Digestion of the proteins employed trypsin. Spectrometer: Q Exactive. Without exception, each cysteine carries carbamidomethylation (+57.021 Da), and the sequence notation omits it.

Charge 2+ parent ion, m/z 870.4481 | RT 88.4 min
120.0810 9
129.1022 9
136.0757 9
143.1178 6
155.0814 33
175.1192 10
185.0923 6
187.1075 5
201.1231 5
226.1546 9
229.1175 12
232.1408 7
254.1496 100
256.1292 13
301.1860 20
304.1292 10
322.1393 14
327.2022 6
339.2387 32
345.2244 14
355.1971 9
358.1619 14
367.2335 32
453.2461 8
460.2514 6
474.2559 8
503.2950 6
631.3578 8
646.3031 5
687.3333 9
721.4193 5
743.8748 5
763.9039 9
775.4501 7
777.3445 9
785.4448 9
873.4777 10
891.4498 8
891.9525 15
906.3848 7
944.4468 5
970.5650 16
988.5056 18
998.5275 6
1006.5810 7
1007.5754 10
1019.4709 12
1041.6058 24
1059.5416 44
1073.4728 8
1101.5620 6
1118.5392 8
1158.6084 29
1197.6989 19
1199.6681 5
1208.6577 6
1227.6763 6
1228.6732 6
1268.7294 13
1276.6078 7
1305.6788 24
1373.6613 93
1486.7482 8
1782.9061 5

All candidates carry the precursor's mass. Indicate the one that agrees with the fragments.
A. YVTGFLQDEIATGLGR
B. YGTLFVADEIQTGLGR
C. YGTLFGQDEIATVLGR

B, sequence YGTLFVADEIQTGLGR. Matched b and y ions by option: 5 for A, 11 for B and 6 for C.

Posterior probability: 99%
Fragment assignments:
| m/z | ion |
|---|---|
| 175.1192 | y1 |
| 232.1408 | y2 |
| 345.2244 | y3 |
| 503.2950 | y5 |
| 631.3578 | y6 |
| 873.4777 | y8 |
| 988.5056 | y9 |
| 1059.5416 | y10 |
| 1158.6084 | y11 |
| 1305.6788 | y12 |
| 322.1393 | b3 |
| 304.1292 | b3-H2O |
| 358.1619 | DEI internal |
| 120.0810 | imm F |
| 136.0757 | imm Y |
Probably co-isolated: PGVLPSAVLEMTDEPGK/2 at m/z 870.45, with b2 155.0814, b3 254.1496, y3 301.1860, b4 367.2335, y6 646.3031, b8 721.4193, y7 777.3445, y8 906.3848, y9 1019.4709, y10 1118.5392, y12 1276.6078, y13 1373.6613, y14 1486.7482